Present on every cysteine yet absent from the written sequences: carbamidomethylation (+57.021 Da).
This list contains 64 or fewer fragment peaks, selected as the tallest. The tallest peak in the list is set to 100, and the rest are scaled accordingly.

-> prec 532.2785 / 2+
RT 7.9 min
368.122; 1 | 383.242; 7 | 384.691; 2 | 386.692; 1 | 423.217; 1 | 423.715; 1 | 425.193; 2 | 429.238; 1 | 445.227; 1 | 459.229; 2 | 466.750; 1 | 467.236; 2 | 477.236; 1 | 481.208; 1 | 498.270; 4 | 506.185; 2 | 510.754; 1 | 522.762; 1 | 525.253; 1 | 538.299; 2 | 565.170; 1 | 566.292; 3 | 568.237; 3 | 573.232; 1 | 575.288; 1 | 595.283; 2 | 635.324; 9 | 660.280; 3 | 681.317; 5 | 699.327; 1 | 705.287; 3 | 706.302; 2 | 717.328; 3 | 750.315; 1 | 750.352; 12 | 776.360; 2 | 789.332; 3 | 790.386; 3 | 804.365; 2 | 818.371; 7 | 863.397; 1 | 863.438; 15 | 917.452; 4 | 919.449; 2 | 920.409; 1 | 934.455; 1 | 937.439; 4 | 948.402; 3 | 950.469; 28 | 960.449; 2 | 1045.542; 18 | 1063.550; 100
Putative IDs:
- ISLDHDHVK	99%
Molecular formula: C46H74N14O15; Theoretical neutral mass: 1062.5458 Da; Precursor error: -3.2 ppm; Explained intensity: 74%; Bond coverage: 8 of 8; Source protein: Alpha-mannosidase (AMS1, P22855); Location: 47-55; Observed mass: 1062.542 Da; Residues the ladder does not order: none
Fragment matches:
368.122; 1 "int DHD" | 383.242; 7 "y3" | 384.691; 2 "unassigned" | 386.692; 1 "unassigned" | 423.217; 1 "y7-18^2" | 423.715; 1 "y7-17^2" | 425.193; 2 "unassigned" | 429.238; 1 "b4" | 445.227; 1 "unassigned" | 459.229; 2 "b8^2" | 466.750; 1 "unassigned" | 467.236; 2 "unassigned" | 477.236; 1 "unassigned" | 481.208; 1 "int LDHD" | 498.270; 4 "y4" | 506.185; 2 "unassigned" | 510.754; 1 "unassigned" | 522.762; 1 "unassigned" | 525.253; 1 "unassigned" | 538.299; 2 "a5" | 565.170; 1 "unassigned" | 566.292; 3 "b5" | 568.237; 3 "unassigned" | 573.232; 1 "unassigned" | 575.288; 1 "unassigned" | 595.283; 2 "unassigned" | 635.324; 9 "y5" | 660.280; 3 "unassigned" | 681.317; 5 "b6" | 699.327; 1 "unassigned" | 705.287; 3 "unassigned" | 706.302; 2 "unassigned" | 717.328; 3 "unassigned" | 750.315; 1 "unassigned" | 750.352; 12 "y6" | 776.360; 2 "unassigned" | 789.332; 3 "unassigned" | 790.386; 3 "a7" | 804.365; 2 "unassigned" | 818.371; 7 "b7" | 863.397; 1 "unassigned" | 863.438; 15 "y7" | 917.452; 4 "b8" | 919.449; 2 "unassigned" | 920.409; 1 "unassigned" | 934.455; 1 "unassigned" | 937.439; 4 "unassigned" | 948.402; 3 "unassigned" | 950.469; 28 "y8" | 960.449; 2 "unassigned" | 1045.542; 18 "unassigned" | 1063.550; 100 "parent"

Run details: The origin of the sample is Saccharomyces cerevisiae. Conditions of this sample: strain: BY4741; material: isolated vacuoles; genotype: wild type; time: stationary phase. Digestion protease: trypsin.